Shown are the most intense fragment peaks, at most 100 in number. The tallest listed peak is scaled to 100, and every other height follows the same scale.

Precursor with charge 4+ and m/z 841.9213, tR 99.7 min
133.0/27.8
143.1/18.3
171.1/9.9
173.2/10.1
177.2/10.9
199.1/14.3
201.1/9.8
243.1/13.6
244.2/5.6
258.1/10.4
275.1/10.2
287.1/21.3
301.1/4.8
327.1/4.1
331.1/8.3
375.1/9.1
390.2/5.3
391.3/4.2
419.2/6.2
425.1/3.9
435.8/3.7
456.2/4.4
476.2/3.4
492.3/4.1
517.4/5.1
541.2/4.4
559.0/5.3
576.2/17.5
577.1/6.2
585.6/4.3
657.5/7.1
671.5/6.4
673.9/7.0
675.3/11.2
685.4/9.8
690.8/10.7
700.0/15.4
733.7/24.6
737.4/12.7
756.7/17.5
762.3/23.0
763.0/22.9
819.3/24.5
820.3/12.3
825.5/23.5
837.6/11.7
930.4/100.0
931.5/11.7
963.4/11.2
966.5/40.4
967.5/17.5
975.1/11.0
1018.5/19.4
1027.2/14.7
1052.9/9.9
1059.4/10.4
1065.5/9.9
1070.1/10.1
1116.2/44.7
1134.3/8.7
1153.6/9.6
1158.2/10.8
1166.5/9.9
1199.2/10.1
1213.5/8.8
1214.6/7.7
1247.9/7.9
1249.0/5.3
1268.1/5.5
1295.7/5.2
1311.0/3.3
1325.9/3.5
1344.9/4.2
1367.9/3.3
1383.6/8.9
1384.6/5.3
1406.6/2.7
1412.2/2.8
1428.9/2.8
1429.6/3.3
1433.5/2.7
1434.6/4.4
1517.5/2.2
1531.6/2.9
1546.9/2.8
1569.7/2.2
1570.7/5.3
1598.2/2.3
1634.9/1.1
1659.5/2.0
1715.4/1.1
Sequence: AVFTGHSAVVEDVAWHLLHESLFGSVADDQK (0.99)
Modified residues: none
Theoretical neutral mass: 3363.6524 Da
Bond coverage: 19 of 30
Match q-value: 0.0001
From protein: Histone-binding protein RBBP7 (rbbp7, Q8AVH1)
Protein positions: 220-250
Species: Xenopus laevis
Measured neutral mass: 3363.656 Da
Residues the ladder does not order: A1-V2, F3-T4, H6-V9, V10-E11, H16-H19, A27-D28, Q30-K31
Matched peaks: 143.1 (a(2)), 171.1 (b(2)), 258.1 (y(2)-NH3), 275.1 (y(2)), 390.2 (y(3)), 419.2 (b(4)), 435.8 (b(9)++), 476.2 (b(5)), 576.2 (y(5)), 577.1 (y(5) M+1), 675.3 (y(6)), 690.8 (b(19)+++), 733.7 (b(20)+++), 756.7 (y(20)+++ or b(21)-H2O+++), 762.3 (y(7)), 763.0 (b(21)+++), 819.3 (y(8)), 820.3 (y(8) M+1), 837.6 (p-H2O++++), 930.4 (b(26)+++), 966.5 (y(9)), 967.5 (y(9) M+1), 1018.5 (y(18)-NH3++ or y(18)-H2O++), 1027.2 (y(18)++), 1065.5 (y(29)+++), 1134.3 (y(20)++), 1166.5 (y(11)), 1213.5 (b(12)), 1214.6 (b(12) M+1), 1295.7 (y(12)), 1383.6 (b(14)), 1384.6 (b(14) M+1), 1569.7 (b(15))

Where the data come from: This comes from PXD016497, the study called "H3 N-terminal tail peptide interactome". Species of origin: Xenopus laevis. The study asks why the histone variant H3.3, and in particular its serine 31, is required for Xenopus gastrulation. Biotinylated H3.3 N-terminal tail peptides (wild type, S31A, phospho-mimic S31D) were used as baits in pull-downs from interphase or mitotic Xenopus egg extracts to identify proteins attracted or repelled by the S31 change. Conditions of this sample: material: egg extract; extract: biotinylated H3.3 N-terminal tail peptide pull-down, streptavidin beads. The protein sample was treated with trypsin for digestion. Instrument: Orbitrap Fusion; fragmentation: HCD. Fragment masses are of low resolution, good to about 0.5 m/z.